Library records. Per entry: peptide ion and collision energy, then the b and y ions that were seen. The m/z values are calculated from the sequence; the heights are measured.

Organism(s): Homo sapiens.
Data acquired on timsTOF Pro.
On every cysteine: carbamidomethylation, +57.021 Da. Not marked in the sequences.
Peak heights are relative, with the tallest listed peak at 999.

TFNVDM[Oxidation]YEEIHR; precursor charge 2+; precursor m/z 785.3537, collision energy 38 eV
	312.178;999 [y2]
	363.166;885 [b3]
	425.262;760 [y3]
	462.235;227 [b4]
	554.305;148 [y4]
	577.262;284 [b5]
	683.347;352 [y5]
	846.410;545 [y6]
	993.446;545 [y7]
	1108.473;511 [y8]
	1145.446;590 [b9]
	1207.541;250 [y9]
	1258.530;307 [b10]

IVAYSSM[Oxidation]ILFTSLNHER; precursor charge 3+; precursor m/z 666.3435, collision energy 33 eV
	213.160;519 [b2]
	284.197;225 [b3]
	304.162;85 [y2]
	441.220;457 [y3]
	447.260;201 [b4]
	555.263;163 [y4]
	615.336;356 [y10^2+]
	668.347;457 [y5]
	732.369;232 [y12^2+]
	755.379;465 [y6]
	768.360;441 [b7]
	775.885;341 [y13^2+]
	856.427;488 [y7]
	857.417;225 [y14^2+]
	881.444;178 [b8]
	892.935;449 [y15^2+]
	911.956;403 [b16^2+]
	942.470;356 [y16^2+]
	1003.496;743 [y8]
	1116.580;999 [y9]
	1229.664;589 [y10]
	1442.760;194 [b13]

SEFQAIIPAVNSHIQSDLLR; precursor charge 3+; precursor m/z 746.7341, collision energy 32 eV
	288.203;377 [y2]
	364.150;417 [b3]
	401.287;668 [y3]
	492.209;390 [b4]
	534.793;437 [y9^2+]
	563.246;443 [b5]
	603.346;179 [y5]
	641.349;370 [y11^2+]
	676.330;225 [b6]
	676.868;344 [y12^2+]
	725.394;999 [y13^2+]
	731.405;225 [y6]
	781.936;787 [y14^2+]
	789.414;337 [b7]
	818.428;351 [b15^2+]
	838.478;404 [y15^2+]
	844.489;245 [y7]
	873.997;688 [y16^2+]
	938.026;318 [y17^2+]
	1011.560;318 [y18^2+]
	1068.580;172 [y9]
	1182.623;139 [y10]
	1281.691;66 [y11]
	1449.781;79 [y13]